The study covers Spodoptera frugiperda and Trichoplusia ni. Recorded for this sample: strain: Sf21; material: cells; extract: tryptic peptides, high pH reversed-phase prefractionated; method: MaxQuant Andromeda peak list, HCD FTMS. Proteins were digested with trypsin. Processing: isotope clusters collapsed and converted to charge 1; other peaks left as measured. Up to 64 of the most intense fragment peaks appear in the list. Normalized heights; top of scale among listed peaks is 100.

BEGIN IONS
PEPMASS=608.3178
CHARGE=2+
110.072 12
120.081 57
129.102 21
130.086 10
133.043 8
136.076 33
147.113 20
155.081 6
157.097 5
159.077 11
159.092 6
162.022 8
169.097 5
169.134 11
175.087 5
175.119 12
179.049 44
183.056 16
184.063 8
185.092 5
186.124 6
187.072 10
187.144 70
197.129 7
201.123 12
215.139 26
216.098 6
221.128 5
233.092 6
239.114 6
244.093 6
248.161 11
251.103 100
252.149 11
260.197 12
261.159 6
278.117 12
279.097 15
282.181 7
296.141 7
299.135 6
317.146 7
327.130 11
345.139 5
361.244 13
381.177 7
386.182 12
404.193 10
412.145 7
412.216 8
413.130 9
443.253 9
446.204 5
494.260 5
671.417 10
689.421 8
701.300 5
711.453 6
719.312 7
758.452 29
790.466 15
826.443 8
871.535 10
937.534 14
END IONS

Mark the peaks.
a2 at 251.103 | Imm-F at 120.081 | Imm-Y at 136.076 | y1-H2O at 129.102 | y1 at 147.113 | b2 at 279.097 | y7 at 790.466 | y8 at 937.534 | y3 at 361.244 | y2 at 248.161 | y1-NH3 at 130.086 | y6 at 689.421 | int. TNT at 317.146 | int. TNT-H2O at 299.135

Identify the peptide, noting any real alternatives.
DYFTNTILTK (confidence 99%)

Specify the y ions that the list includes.
y1, y2, y3, y6, y7 and y8.